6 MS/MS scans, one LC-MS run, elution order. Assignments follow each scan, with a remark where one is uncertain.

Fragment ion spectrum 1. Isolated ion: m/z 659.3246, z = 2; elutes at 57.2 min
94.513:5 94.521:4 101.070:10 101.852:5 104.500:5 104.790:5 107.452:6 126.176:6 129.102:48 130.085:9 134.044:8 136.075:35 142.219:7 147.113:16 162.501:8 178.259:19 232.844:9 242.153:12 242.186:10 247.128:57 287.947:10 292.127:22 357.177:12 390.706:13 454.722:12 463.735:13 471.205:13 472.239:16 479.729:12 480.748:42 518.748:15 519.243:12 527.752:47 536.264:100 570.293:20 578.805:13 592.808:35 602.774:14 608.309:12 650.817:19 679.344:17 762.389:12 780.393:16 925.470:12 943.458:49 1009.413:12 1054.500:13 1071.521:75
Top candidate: LKDNHATYQLD (prob. 99%)
Modified residues: none; Precursor error: -1.1 ppm; Precursor neutral mass: 1316.635 Da; Termini: one end was not made by the enzyme
Marked peaks:
b9 2+: 536.264
b9: 1071.521
y2: 247.128
b8: 943.458
b9-NH3 2+: 527.752
b10 2+: 592.808
Imm-Y: 136.075
int. YQ: 292.127
p-NH3 2+: 650.817
b6: 679.344
b8 2+: 472.239
b7: 780.393
y10 2+: 602.774
b7 2+: 390.706
b9-NH3: 1054.500
b5: 608.309
b8-H2O: 925.470
b7-H2O: 762.389
y3-H2O: 357.177
Imm-Q: 101.070
b2: 242.186
y1: 134.044

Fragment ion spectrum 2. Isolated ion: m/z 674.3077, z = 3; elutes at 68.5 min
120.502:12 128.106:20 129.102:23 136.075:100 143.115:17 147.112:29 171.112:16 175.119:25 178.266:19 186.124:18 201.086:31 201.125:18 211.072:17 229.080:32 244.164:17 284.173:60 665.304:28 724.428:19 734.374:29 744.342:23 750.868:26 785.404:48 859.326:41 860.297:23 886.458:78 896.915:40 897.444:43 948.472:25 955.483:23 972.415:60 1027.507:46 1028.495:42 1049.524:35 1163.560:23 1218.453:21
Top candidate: [+42.0106]-ADYESHNLYTC[+71.0371]EVVHK (prob. 30%)
Precursor neutral mass: 2019.901 Da
Marked peaks:
Imm-Y: 136.075
y7: 886.458
y2: 284.173
b8: 972.415
y6: 785.404
b7: 859.326
y14 2+: 896.915
y8: 1049.524
b2: 229.080
a2: 201.086
y1: 147.112
y12 2+: 750.868
y1-H2O: 129.102
b2-H2O: 211.072

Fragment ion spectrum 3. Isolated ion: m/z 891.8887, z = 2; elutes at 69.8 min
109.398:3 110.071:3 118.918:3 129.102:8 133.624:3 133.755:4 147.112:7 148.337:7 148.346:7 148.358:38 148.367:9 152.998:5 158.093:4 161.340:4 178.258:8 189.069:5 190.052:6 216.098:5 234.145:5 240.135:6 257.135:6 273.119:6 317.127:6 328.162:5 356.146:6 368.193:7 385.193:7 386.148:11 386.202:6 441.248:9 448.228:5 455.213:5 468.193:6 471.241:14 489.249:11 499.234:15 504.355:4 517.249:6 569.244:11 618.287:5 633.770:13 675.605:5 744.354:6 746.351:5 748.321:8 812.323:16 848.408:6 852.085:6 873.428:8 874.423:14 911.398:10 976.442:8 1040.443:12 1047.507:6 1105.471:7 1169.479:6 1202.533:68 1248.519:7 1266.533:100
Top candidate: MGAGSLPEEVNETC[+71.0371]M[+15.9949]K (prob. 90%)
Precursor neutral mass: 1781.763 Da
Marked peaks:
y10: 1266.533
y10-CH4SO: 1202.533
y6: 812.323
b6-H2O: 499.234
y10 2+: 633.770
y8: 1040.443
b5-H2O: 386.148
y4: 569.244
y7: 911.398
y1-H2O: 129.102
y8-CH4SO: 976.442
y10-H2O: 1248.519
y1: 147.112
int. PEE: 356.146
y9: 1169.479
int. GAGS: 273.119
b4: 317.127
y3: 468.193
b2: 189.069
int. AGS: 216.098
int. PEEV: 455.213

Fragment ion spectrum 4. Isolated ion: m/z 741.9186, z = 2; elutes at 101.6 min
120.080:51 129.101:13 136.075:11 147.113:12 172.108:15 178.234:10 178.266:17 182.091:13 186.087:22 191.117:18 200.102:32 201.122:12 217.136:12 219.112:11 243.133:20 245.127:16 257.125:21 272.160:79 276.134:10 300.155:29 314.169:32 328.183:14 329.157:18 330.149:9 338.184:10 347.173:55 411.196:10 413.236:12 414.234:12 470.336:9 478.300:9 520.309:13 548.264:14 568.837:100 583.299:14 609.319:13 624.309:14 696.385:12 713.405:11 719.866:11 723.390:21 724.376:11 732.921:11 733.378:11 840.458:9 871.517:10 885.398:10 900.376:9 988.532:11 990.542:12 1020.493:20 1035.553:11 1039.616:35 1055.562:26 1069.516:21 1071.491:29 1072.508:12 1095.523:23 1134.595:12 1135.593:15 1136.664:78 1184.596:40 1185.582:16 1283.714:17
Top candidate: QAFPPAIVNLVADK (prob. 70%)
Precursor neutral mass: 1481.823 Da
Marked peaks:
y11 2+: 568.837
y11: 1136.664
b3: 347.173
Imm-F: 120.080
y10: 1039.616
b2: 200.102
b3-H2O: 329.157
y12: 1283.714
a2: 172.108
y1-H2O: 129.101
b2-H2O: 182.091
y10 2+: 520.309
y1: 147.113
y4-H2O: 414.234
p-H2O 2+: 732.921
y8: 871.517
int. PPAIV: 478.300
b3-NH3: 330.149

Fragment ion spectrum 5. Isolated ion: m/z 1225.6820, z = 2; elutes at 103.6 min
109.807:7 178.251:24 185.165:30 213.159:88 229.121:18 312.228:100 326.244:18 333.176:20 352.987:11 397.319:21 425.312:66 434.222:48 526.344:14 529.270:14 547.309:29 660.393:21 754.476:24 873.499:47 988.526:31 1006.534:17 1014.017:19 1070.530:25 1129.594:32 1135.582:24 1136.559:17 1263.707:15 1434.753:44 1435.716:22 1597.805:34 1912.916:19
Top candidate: VIVILTDVYGNKFN[Deamidated]NVLLTADK (prob. 95%)
Modified residues: deamidation on N14; Precursor error: +1.1 ppm; Precursor neutral mass: 2449.349 Da
Marked peaks:
b3: 312.228
b2: 213.159
b4: 425.312
y4: 434.222
y8: 873.499
y13: 1434.753
y14: 1597.805
y9: 988.526
a2: 185.165
y5: 547.309
y10: 1135.582
b7: 754.476
y6: 660.393
a4: 397.319
y3: 333.176
int. IVI: 326.244
y11: 1263.707

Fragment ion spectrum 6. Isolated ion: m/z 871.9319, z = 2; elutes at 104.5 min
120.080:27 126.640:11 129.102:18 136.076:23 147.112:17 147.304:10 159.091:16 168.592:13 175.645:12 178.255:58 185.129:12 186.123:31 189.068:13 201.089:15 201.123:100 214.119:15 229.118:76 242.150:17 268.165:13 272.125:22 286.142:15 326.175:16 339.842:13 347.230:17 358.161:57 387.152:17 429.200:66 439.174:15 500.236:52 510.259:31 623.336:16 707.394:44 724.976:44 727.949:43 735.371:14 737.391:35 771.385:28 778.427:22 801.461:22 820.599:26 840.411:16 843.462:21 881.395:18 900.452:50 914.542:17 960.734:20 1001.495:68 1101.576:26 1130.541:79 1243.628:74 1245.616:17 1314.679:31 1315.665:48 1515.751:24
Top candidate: DIEAALETYNLM[Dioxidation]SLK (prob. 90%)
Modified residues: dioxidation on M12; Precursor error: +2.8 ppm; Precursor neutral mass: 1741.849 Da
Marked peaks:
a2: 201.123
y9: 1130.541
b2: 229.118
y10: 1243.628
y8: 1001.495
b4: 429.200
b3: 358.161
b5: 500.236
y7: 900.452
y6: 737.391
y4: 510.259
y11: 1314.679
Imm-Y: 136.076
int. EAA: 272.125
y1-H2O: 129.102
y3: 347.230
y1: 147.112
y5: 623.336
int. EA: 201.089
int. AL: 185.129

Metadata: Recorded for this sample: organism: Saccharomyces cerevisiae. Proteins were proteolysed with trypsin. Which fragmentation method? HCD.